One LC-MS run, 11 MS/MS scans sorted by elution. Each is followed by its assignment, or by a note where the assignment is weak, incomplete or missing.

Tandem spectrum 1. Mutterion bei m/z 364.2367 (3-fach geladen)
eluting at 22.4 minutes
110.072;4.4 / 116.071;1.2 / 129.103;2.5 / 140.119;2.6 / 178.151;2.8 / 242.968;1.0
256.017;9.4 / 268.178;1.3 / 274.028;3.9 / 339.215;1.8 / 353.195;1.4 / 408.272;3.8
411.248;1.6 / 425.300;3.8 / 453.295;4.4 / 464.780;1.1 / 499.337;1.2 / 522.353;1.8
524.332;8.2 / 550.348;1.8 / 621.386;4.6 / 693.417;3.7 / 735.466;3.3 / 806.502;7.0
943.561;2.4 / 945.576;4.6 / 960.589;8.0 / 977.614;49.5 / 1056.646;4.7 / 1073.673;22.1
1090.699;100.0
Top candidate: KRAPPPRRL
Posterior probability: 0.90
Alternatives: none
Protein's organism: Homo sapiens
Fragment ions:
y6: 735.47
y7: 806.50
b4: 453.30
b5: 550.35
y4-NH3: 524.33
y5-NH3: 621.39
y8-NH3: 945.58
b2-NH3: 268.18
b3-NH3: 339.22
a4: 425.30
a5: 522.35
prec: 1090.70

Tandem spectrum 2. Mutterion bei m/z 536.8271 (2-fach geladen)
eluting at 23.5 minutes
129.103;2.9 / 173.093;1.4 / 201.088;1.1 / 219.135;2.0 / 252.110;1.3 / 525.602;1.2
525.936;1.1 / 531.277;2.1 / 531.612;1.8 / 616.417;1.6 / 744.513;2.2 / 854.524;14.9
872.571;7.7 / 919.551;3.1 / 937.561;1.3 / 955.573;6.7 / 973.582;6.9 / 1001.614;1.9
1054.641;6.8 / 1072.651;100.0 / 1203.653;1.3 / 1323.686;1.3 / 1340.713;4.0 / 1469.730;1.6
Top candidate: AEQKRLKTV
Posterior probability: 0.99
Alternatives: none
Protein's organism: Homo sapiens
Fragment ions:
y2: 219.14
y5: 616.42
y6: 744.51
y7: 872.57
y8: 1001.61
b2: 201.09
b7: 854.52
b8: 955.57
b8-H2O: 937.56
a2: 173.09
prec: 1072.65

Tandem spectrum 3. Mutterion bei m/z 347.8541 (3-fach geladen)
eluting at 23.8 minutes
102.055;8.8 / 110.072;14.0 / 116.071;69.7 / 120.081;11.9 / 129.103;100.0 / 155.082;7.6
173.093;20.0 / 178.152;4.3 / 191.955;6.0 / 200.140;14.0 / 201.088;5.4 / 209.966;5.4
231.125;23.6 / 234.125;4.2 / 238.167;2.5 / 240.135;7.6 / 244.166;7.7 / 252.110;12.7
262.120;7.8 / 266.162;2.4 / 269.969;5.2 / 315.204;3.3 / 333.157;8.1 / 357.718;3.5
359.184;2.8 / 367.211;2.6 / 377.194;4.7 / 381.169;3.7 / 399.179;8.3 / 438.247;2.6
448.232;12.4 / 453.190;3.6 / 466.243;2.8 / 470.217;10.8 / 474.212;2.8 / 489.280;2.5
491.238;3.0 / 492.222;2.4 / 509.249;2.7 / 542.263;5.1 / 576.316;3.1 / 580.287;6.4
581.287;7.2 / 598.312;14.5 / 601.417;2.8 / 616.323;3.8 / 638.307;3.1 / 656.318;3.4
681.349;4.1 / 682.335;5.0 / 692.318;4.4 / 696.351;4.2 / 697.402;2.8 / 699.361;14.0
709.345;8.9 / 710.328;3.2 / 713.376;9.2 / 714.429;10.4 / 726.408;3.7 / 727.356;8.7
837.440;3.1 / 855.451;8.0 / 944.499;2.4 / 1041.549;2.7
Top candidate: AEKHNFAKP
Posterior probability: 0.99
Alternatives: none
Protein's organism: Homo sapiens
Fragment ions:
y1: 116.07
y2: 244.17
y3: 315.20
y5: 576.32
y6: 713.38
b2: 201.09
b4: 466.24
b5: 580.29
b6: 727.36
y6-NH3: 696.35
b4-H2O: 448.23
b6-H2O: 709.35
b6-NH3: 710.33
a2: 173.09
a4: 438.25
a6: 699.36
prec: 1041.55
int(NFA): 333.16
int(HNF): 399.18
int(HNFA): 470.22
int(EKHN): 509.25
imm. E: 102.06
imm. H: 110.07
imm. F: 120.08

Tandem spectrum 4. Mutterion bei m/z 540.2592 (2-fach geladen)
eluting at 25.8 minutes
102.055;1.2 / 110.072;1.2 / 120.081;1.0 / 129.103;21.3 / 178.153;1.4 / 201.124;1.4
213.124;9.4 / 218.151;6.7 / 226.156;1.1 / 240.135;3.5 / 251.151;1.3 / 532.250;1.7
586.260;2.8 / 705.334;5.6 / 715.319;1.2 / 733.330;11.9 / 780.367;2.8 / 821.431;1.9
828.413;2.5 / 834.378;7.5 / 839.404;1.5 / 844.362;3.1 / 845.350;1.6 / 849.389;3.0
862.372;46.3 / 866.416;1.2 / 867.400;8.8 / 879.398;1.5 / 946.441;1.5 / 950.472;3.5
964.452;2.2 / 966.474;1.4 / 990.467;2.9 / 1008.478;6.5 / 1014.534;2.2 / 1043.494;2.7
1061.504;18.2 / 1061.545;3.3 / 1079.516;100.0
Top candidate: EERGNFEKA
Posterior probability: 0.99
Alternatives: none
Protein's organism: Homo sapiens
Fragment ions:
y2: 218.15
y7: 821.43
y8: 950.47
b5: 586.26
b6: 733.33
b7: 862.37
b8: 990.47
y2-NH3: 201.12
b6-H2O: 715.32
b7-H2O: 844.36
b7-NH3: 845.35
a1: 102.06
a6: 705.33
a7: 834.38
prec: 1079.52
imm. F: 120.08

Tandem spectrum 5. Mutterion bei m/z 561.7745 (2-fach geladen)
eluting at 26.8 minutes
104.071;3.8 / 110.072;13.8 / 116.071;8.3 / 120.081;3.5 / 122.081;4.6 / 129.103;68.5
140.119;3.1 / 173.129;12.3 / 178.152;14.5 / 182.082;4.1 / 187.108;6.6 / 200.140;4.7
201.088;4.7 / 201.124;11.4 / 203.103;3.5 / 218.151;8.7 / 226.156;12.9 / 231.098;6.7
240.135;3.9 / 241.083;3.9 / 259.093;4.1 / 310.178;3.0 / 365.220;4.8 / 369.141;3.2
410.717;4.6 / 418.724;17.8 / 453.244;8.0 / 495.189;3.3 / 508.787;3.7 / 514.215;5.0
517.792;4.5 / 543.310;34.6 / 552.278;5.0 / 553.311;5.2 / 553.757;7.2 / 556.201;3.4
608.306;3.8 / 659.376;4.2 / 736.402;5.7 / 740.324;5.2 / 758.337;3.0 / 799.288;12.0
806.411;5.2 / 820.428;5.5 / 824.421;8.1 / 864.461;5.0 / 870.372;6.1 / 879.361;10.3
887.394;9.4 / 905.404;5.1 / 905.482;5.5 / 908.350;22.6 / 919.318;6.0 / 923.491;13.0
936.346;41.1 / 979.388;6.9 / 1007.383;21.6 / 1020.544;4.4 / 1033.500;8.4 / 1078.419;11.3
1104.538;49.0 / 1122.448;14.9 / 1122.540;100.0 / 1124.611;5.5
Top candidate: EEQKNEFKA
Posterior probability: 0.90
Alternatives: none
Protein's organism: Homo sapiens
Fragment ions:
y2: 218.15
y3: 365.22
y5: 608.31
y6: 736.40
y7: 864.46
b2: 259.09
b6: 758.34
b7: 905.40
b8: 1033.50
y2-H2O: 200.14
y2-NH3: 201.12
b2-H2O: 241.08
b3-H2O: 369.14
b6-H2O: 740.32
b7-H2O: 887.39
a2: 231.10
prec: 1122.54
imm. F: 120.08

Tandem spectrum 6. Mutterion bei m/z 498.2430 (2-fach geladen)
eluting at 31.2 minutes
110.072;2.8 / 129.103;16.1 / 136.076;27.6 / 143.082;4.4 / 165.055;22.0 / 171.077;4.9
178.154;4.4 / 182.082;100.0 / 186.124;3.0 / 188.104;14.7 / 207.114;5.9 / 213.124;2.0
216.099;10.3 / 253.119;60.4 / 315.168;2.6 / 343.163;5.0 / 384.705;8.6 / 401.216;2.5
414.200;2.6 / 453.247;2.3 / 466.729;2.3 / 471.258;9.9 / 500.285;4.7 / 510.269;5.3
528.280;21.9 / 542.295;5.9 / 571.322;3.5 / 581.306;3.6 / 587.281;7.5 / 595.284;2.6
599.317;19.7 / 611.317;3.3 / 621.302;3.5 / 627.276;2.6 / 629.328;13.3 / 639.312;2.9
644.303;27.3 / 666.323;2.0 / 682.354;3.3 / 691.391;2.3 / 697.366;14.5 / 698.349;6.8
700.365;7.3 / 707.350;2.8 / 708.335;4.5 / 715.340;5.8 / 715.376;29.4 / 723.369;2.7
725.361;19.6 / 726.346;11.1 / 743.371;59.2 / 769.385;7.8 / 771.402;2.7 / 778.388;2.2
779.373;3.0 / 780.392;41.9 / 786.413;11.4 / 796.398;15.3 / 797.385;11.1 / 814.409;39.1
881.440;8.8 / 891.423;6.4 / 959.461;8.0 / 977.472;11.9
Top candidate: NTGKGEGVAY
Posterior probability: 0.99
Alternatives: none
Fragment ions:
y1: 182.08
y2: 253.12
y7: 723.37
y8: 780.39
y9: 881.44
b2: 216.10
b4: 401.22
b6: 587.28
b7: 644.30
b8: 743.37
b9: 814.41
b7-NH3: 627.28
b8-H2O: 725.36
b8-NH3: 726.35
b9-H2O: 796.40
b9-NH3: 797.39
a2: 188.10
a8: 715.38
a9: 786.41
int(GK): 186.12
int(KGE): 315.17
int(GEGV): 343.16
imm. Y: 136.08

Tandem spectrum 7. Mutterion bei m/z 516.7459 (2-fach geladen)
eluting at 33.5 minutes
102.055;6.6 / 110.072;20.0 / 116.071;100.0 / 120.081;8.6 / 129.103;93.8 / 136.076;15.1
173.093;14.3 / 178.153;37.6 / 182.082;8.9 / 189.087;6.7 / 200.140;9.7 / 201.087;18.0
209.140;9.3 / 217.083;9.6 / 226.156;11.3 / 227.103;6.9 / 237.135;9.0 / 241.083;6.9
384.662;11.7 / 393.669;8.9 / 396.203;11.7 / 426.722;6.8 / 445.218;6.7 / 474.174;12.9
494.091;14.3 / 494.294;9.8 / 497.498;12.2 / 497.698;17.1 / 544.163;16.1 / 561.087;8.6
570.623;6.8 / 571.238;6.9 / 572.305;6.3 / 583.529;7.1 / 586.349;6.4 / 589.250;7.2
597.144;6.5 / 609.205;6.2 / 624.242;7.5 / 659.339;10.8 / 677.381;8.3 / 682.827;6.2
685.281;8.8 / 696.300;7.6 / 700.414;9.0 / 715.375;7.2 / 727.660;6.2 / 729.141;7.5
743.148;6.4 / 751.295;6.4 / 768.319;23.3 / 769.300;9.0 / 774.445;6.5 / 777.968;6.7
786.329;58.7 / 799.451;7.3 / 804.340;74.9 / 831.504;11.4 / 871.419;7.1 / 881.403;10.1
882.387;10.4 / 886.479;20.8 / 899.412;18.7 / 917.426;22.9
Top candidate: EESKDNTIP
Posterior probability: 0.90
Alternatives: none
Protein's organism: Homo sapiens
Fragment ions:
y1: 116.07
b5: 589.25
b7: 804.34
b8: 917.43
b2-H2O: 241.08
b5-H2O: 571.24
b6-H2O: 685.28
b7-H2O: 786.33
b7-H2O^2+: 393.67
b8-H2O: 899.41
a1: 102.06

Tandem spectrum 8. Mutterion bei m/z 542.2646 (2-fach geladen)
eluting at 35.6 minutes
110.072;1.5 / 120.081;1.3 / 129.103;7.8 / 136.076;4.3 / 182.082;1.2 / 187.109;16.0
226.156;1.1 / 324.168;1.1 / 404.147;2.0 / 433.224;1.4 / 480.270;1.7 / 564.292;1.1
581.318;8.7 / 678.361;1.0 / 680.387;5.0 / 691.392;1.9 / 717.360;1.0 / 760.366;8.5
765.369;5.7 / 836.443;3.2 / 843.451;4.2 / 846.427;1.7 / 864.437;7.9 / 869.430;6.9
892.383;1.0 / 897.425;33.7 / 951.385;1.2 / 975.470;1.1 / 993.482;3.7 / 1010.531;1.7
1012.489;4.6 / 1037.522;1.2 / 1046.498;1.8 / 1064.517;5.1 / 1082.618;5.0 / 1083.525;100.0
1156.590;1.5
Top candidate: (-17.03)-QEYVTRHPA
Posterior probability: 0.99
Alternatives: none
Protein's organism: Homo sapiens
Fragment ions:
y2: 187.11
y3: 324.17
y4: 480.27
y5: 581.32
y6: 680.39
y7: 843.45
b3: 404.15
b6: 760.37
b7: 897.43
y5-NH3: 564.29
a7: 869.43
prec: 1083.53
imm. H: 110.07
imm. Y: 136.08

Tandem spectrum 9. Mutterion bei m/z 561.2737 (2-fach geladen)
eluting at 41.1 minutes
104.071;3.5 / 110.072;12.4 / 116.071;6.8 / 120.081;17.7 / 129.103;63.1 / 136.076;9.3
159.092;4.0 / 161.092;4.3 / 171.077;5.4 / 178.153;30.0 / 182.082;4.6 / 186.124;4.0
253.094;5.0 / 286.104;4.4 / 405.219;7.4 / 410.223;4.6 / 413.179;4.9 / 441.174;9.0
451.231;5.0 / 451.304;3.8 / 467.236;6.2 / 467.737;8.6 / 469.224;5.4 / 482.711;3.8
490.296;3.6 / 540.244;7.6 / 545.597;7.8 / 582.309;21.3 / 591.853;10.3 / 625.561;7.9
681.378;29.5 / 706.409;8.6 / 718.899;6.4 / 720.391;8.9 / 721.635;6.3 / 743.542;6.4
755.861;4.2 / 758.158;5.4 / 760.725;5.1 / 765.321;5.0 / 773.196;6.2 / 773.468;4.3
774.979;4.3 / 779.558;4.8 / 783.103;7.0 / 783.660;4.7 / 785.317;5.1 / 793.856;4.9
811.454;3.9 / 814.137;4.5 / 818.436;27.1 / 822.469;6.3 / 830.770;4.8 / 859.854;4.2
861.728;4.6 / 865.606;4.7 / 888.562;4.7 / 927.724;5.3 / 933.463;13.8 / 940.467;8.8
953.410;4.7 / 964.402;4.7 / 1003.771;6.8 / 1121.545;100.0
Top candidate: STDHVIRMY
Posterior probability: 0.99
Alternatives: none
Protein's organism: Homo sapiens
Fragment ions:
y1: 182.08
y3: 469.22
y4: 582.31
y5: 681.38
y6: 818.44
y7: 933.46
y7^2+: 467.24
b4: 441.17
b5: 540.24
b7^2+: 405.22
b8: 940.47
b2-H2O: 171.08
b3-H2O: 286.10
a2: 161.09
a4: 413.18
prec: 1121.55
imm. H: 110.07
imm. Y: 136.08

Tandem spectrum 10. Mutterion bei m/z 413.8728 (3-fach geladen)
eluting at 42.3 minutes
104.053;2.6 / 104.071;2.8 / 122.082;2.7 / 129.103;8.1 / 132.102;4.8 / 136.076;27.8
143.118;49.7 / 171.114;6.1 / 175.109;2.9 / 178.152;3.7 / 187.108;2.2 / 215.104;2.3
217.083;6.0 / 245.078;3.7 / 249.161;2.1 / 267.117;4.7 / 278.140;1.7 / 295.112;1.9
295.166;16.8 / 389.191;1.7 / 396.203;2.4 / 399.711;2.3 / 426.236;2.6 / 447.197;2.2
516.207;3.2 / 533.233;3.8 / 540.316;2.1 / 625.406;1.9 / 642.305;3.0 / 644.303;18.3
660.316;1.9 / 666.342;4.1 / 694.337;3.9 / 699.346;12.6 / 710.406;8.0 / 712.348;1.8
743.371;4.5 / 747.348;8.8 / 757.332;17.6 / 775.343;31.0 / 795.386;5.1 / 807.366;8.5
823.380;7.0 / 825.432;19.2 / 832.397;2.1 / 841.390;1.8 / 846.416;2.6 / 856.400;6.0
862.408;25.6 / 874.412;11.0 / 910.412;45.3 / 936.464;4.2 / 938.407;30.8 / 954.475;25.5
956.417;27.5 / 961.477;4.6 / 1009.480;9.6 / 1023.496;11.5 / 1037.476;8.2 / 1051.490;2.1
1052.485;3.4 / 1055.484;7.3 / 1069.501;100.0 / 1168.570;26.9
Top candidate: AVDEDRKMYL
Posterior probability: 0.99
Alternatives: none
Protein's organism: Homo sapiens
Fragment ions:
y1: 132.10
y2: 295.17
y5: 710.41
y6: 825.43
y7: 954.48
y8: 1069.50
y9: 1168.57
b2: 171.11
y7-H2O: 936.46
y8-H2O: 1051.49
y8-NH3: 1052.49
a2: 143.12
int(VD-CO): 187.11
int(VD): 215.10
int(DE-CO): 217.08
int(DE): 245.08
int(MY-CO): 267.12
int(MY): 295.11
int(DEDR): 516.21
imm. M: 104.05
imm. Y: 136.08

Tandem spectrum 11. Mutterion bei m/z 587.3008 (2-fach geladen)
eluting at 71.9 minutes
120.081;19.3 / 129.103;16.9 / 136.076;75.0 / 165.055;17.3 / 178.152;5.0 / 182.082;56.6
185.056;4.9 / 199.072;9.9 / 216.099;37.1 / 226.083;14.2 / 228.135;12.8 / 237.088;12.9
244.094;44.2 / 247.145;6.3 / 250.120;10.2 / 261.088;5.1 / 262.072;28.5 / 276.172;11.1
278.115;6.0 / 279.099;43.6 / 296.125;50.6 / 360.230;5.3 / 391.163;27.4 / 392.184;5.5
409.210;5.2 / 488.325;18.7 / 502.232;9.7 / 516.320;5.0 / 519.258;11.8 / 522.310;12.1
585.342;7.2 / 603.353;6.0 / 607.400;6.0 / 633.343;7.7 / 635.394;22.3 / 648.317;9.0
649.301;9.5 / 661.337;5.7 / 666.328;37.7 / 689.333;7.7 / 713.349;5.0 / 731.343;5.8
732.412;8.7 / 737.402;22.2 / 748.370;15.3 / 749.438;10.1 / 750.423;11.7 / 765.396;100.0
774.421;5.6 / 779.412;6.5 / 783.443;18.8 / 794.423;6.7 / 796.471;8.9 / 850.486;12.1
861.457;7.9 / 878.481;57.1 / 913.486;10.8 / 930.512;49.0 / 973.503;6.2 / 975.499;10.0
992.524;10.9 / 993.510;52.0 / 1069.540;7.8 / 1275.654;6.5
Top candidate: NLYQFVINY
Posterior probability: 0.40
Alternatives: NLYQVFINY (0.35)
Two adjacent residues could be the other way round.
Fragment ions (best match):
y1: 182.08
y2: 296.13
y3: 409.21
b2: 228.14
b4: 519.26
b5: 666.33
b6: 765.40
b7: 878.48
b8: 992.52
y2-H2O: 278.12
y2-NH3: 279.10
y3-NH3: 392.18
b4-NH3: 502.23
b5-H2O: 648.32
b5-NH3: 649.30
b6-NH3: 748.37
b7-NH3: 861.46
b8-NH3: 975.50
a6: 737.40
a7: 850.49
int(FV): 247.15
int(FVI): 360.23
imm. F: 120.08
imm. Y: 136.08

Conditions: The sample under study is from Homo sapiens. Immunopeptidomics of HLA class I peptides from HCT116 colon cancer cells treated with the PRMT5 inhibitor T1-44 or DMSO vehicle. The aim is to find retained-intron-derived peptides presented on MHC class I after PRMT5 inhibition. HLA class I complexes immunoprecipitated with W6/32 antibody, eluted with acetic acid, peptides separated on ProSwift RP-1S into two pooled fractions (even/odd), label-free, Orbitrap Fusion Lumos. The sample: strain: HCT116; material: colon cancer cells. These peptides were analyzed without prior protease digestion. Which instrument? Orbitrap Fusion Lumos.